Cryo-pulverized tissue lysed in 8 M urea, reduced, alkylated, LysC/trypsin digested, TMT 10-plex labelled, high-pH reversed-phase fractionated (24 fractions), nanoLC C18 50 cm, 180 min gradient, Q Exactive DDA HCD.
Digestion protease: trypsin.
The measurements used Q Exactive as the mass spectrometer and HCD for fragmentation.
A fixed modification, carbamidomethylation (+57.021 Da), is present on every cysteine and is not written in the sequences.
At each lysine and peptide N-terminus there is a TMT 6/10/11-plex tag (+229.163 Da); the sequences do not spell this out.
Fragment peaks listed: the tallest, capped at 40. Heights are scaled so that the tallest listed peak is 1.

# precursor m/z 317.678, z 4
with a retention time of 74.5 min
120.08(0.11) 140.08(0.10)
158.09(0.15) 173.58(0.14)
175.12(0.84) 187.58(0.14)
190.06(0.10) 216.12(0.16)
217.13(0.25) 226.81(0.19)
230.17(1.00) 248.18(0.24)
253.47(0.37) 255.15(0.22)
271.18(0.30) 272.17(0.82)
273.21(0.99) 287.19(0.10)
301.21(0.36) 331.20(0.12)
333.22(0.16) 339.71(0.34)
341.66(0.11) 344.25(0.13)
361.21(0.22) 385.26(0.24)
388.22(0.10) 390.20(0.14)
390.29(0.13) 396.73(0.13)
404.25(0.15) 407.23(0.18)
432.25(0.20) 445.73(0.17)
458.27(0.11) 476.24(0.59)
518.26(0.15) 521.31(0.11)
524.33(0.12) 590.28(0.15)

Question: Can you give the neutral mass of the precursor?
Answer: It is 1266.683 Da, since (m/z − 1.00728) × 4 gives that value.

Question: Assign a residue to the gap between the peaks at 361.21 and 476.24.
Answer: For a gap of 115.03, the match is aspartate (D), with residue mass 115.03.

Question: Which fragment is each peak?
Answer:
  158.09 y1-NH3+
  175.12 y1+
  226.81 y5+++
  230.17 whole tag
  255.15 y2-NH3+
  271.18 y4++
  272.17 y2+
  331.20 y5-NH3++
  333.22 a1+
  339.71 y5++
  361.21 b1+
  385.26 y3+
  388.22 y6-NH3++
  396.73 y6++
  445.73 y7-NH3++
  476.24 b2+
  524.33 y4-NH3+
  590.28 b3+

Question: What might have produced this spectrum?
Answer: MDNHRIPR (very strong, 99%)

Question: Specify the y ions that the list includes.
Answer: y1, y2, y3, y4, y5 and y6.

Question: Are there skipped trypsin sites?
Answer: After R5; 1 in total.

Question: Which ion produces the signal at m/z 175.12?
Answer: At m/z 175.12: y1+, corresponding to the last residue (R), charge 1+.

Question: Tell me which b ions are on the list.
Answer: b1, b2 and b3.